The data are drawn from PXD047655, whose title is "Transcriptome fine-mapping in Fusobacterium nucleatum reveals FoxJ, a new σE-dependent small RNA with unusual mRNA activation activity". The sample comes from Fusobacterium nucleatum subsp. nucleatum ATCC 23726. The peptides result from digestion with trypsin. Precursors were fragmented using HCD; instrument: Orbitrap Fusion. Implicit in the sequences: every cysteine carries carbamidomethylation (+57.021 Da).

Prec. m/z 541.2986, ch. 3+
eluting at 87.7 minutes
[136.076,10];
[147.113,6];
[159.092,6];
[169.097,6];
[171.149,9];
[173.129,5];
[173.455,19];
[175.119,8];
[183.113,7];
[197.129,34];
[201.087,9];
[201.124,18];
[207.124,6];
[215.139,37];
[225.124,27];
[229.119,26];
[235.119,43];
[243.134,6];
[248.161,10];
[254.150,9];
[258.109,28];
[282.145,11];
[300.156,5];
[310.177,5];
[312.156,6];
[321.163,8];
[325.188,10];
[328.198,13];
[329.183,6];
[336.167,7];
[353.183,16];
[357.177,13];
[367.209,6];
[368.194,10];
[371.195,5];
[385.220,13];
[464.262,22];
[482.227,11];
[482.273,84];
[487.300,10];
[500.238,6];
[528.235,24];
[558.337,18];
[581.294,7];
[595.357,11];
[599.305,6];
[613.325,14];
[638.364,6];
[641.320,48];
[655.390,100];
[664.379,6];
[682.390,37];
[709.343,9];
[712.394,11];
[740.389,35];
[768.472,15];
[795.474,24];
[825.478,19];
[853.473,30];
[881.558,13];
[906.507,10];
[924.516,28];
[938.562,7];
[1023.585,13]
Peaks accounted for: {"y1+": 147.113, "a2+": 215.139, "b2-H2O+": 225.124, "b2+": 243.134, "y2+": 248.161, "internal GAE": 258.109, "b3-H2O+": 282.145, "b3+": 300.156, "internal PHT": 336.167, "b4-H2O+": 353.183, "internal GAEV": 357.177, "y3-H2O+": 367.209, "y3-NH3+": 368.194, "b4+": 371.195, "y3+": 385.220, "y4-H2O+": 464.262, "b5-H2O+": 482.227, "y4+": 482.273, "b5+": 500.238, "b6-H2O+": 581.294, "y5+": 595.357, "b6+": 599.305, "y6-H2O+": 664.379, "y6+": 682.390, "y7+": 795.474, "y8-H2O+": 906.507, "y8+": 924.516, "y9+": 1023.585}
Likeliest peptide: ELGAEVVEISLPHTK
Posterior probability: 99%
Calculated mass: 1620.8723 Da; Error: +1.0 ppm; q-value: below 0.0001; Species: Fusobacterium nucleatum; Precursor neutral mass: 1620.874 Da
Probably co-isolated: RCPNLVLLPAAQIR, charge 3, m/z 540.98; its peaks: y1+ 175.119, y4+ 487.300, b4+ 528.235, y5+ 558.337, b5+ 641.320, y6+ 655.390, b6+ 740.389, y7+ 768.472, b7+ 853.473, y8+ 881.558